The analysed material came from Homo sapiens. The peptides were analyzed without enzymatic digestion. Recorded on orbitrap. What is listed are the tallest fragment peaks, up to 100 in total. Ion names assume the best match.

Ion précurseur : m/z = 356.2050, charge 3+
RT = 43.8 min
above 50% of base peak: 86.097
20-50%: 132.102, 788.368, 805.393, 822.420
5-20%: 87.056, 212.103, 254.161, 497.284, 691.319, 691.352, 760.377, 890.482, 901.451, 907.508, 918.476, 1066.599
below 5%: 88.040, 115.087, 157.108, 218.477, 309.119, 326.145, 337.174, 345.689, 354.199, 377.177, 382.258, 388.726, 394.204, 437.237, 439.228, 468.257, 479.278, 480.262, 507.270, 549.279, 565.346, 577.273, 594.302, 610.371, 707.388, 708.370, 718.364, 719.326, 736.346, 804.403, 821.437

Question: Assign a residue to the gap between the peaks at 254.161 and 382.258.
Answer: The gap is 128.097, which matches lysine (K), residue mass 128.095.

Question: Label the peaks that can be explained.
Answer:
* 86.10 = imm. L/I
* 87.06 = imm. N
* 88.04 = imm. D
* 132.10 = y1
* 212.10 = internal PN
* 254.16 = b2
* 326.15 = internal PNN
* 345.69 = b6-H2O++
* 382.26 = b3
* 439.23 = internal PNNL
* 468.26 = b8++
* 497.28 = b4
* 691.35 = b6-NH3
* 804.40 = b7-H2O
* 805.39 = b7-NH3
* 822.42 = b7
* 918.48 = b8-NH3
* 1066.60 = p

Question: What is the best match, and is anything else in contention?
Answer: RPKDPNNLL (very strong, 99%)

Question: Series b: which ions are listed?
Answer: b2, b3, b4, b7 and b8.

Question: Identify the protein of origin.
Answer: 26S proteasome non-ATPase regulatory subunit 12 (PSMD12, O00232), residues 417 to 425.

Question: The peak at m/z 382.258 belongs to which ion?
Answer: The ion b3 gives the peak at m/z 382.258; it corresponds to the first 3 residues (RPK), charge 1+.